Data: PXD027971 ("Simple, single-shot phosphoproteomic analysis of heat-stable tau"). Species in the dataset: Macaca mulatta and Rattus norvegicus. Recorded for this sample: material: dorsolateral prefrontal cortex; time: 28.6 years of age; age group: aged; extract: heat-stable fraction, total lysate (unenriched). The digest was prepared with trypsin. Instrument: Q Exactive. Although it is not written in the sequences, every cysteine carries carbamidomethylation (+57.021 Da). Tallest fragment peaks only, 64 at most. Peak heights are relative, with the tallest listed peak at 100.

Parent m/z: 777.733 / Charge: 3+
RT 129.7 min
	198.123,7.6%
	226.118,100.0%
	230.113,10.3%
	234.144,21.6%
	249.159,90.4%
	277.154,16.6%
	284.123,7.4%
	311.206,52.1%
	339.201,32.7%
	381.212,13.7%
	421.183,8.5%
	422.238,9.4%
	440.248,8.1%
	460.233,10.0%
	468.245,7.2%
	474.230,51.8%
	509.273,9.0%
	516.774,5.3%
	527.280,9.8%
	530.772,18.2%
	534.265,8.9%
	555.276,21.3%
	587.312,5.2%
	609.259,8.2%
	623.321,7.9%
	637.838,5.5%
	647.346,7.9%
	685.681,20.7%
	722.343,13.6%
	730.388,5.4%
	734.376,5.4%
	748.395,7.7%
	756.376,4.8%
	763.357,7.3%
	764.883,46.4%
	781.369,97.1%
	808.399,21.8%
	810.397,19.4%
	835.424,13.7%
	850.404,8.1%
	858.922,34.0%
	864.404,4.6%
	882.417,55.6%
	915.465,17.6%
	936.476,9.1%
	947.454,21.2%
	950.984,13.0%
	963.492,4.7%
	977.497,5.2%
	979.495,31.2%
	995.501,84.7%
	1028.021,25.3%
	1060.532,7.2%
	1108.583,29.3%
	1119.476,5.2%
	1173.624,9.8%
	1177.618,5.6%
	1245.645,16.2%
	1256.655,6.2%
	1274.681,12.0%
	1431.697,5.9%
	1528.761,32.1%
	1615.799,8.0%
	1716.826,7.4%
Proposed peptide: YLPGAITSPGEHILTPESSFSK
Confidence: near certain, 99%
Modified residues: none | Formula: C106H163N25O34 | Intensity explained: 73% | Cleavages seen: 17 of 21 | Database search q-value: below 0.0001 | Measured neutral mass: 2330.177 Da | Residues whose order the peaks leave open: Y1-L2, G10-E11, P16-E17, S21-K22
Marked peaks: 234.144 [y2] | 381.212 [y3] | 468.245 [y4] | 555.276 [y5] | 781.369 [y7] | 882.417 [y8] | 995.501 [y9] | 1108.583 [y10] | 1245.645 [y11] | 623.321 [y11^2] | 1431.697 [y13] | 1528.761 [y14] | 764.883 [y14^2] | 1615.799 [y15] | 808.399 [y15^2] | 1716.826 [y16] | 858.922 [y16^2] | 915.465 [y17^2] | 950.984 [y18^2] | 979.495 [y19^2] | 1028.021 [y20^2] | 685.681 [y20^3] | 277.154 [b2] | 763.357 [y7-H2O] | 864.404 [y8-H2O] | 977.497 [y9-H2O] | 756.376 [y14-NH3^2] | 850.404 [y16-NH3^2] | 249.159 [a2] | 226.118 [internal-PGA] | 284.123 [internal-PGE] | 339.201 [internal-LPGA] | 421.183 [internal-PGEH] | 440.248 [internal-PGAIT] | 527.280 [internal-PGAITS] | 534.265 [internal-PGEHI] | 647.346 [internal-PGEHIL]